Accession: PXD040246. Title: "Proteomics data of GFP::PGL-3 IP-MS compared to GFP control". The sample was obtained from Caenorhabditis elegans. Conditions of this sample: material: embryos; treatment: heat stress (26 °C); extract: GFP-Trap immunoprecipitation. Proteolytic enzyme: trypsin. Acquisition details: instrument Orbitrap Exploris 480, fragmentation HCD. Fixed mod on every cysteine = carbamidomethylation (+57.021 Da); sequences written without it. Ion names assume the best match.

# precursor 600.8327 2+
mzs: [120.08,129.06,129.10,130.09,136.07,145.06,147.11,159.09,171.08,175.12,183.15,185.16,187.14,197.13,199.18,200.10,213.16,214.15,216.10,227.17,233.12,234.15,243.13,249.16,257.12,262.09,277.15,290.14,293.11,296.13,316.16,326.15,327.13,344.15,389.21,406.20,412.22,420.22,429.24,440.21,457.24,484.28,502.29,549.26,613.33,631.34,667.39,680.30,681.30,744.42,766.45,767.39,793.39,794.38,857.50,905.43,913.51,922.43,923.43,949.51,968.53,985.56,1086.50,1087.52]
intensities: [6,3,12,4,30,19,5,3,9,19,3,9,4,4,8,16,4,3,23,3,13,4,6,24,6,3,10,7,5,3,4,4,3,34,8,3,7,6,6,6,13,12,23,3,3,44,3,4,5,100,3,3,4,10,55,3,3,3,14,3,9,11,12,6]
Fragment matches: y1 (175.12); y2 (290.14); y3 (389.21); y4 (502.29); y5 (631.34); y6 (744.42); y7 (857.50); y8 (985.56); b2 (145.06); b3 (216.10); b4 (344.15); b5 (457.24); y5-H2O (613.33); y8-NH3 (968.53); b4-H2O (326.15); b4-NH3 (327.13); b5-NH3 (440.21); a4 (316.16); a5 (429.24); internal GA (129.06); internal LV-CO (185.16); internal IL-CO (199.18); internal AQ (200.10); internal LV (213.16); internal IL (227.17); internal LE (243.13); internal GAQ (257.12)
Candidates, best first:
- SGAQILELVDR, 99%
Mods: none
Elemental formula: C51H89N15O18
Calculated monoisotopic mass: 1199.6510 Da
Precursor error: -0.1 ppm
Share of listed intensity explained: 64%
Bonds covered: 9 of 10
Species: Caenorhabditis elegans
Observed mass: 1199.651 Da